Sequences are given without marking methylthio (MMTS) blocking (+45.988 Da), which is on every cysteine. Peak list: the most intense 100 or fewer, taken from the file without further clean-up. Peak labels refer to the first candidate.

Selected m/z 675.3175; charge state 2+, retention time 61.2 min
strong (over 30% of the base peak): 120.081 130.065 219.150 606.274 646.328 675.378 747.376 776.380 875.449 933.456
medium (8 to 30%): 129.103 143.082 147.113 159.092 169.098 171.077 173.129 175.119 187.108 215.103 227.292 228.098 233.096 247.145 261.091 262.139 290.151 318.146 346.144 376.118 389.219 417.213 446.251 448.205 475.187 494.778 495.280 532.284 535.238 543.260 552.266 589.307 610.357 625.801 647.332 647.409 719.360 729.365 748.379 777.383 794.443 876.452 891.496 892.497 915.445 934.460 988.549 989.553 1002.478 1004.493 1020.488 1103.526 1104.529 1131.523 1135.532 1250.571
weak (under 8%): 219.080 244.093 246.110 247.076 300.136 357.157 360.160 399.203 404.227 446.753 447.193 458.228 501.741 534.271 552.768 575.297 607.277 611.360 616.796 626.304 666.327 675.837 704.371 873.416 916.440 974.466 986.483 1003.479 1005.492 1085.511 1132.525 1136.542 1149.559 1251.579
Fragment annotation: 147.11 [y1 +K] | 262.14 [y2 +D] | 448.21 [y4 +GE] | 535.24 [y5 +S] | 606.27 [y6 +A] | 719.36 [y7 +I] | 776.38 [y8 +G] | 875.45 [y9 +V] | 1004.49 [y10 +E] | 1135.53 [y11 +M] | 1250.57 [y12 +D] | 215.10 [b2 +VD] | 346.14 [b3 +M] | 475.19 [b4 +E] | 129.10 [y1-H2O] | 986.48 [y10-H2O] | 187.11 [a2] | 318.15 [a3] | 447.19 [a4] | 360.16 [internal MEV] | 376.12 [internal DME] | 607.28 [y6 13C] | 777.38 [y8 13C] | 876.45 [y9 13C] | 1005.49 [y10 13C] | 1136.54 [y11 13C] | 1251.58 [y12 13C]
Peptide matches: {"VDMEVGIASGEDK": "confident, 99%"}
Modified residues: none
Share of listed intensity explained: 30%
Cleavages seen: 11 of 12
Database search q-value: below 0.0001
Observed mass: 1348.620 Da

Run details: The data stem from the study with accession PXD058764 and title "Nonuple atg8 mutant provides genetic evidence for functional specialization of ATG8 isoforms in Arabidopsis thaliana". The sample analysed here came from Arabidopsis thaliana. The sample: strain: Col-0; material: seedlings, 7-day-old; extract: streptavidin pull-down of biotinylated proteins, on-bead trypsin digest. Proteolysis: trypsin. Spectra were acquired by HCD fragmentation; the instrument was Orbitrap Exploris 480.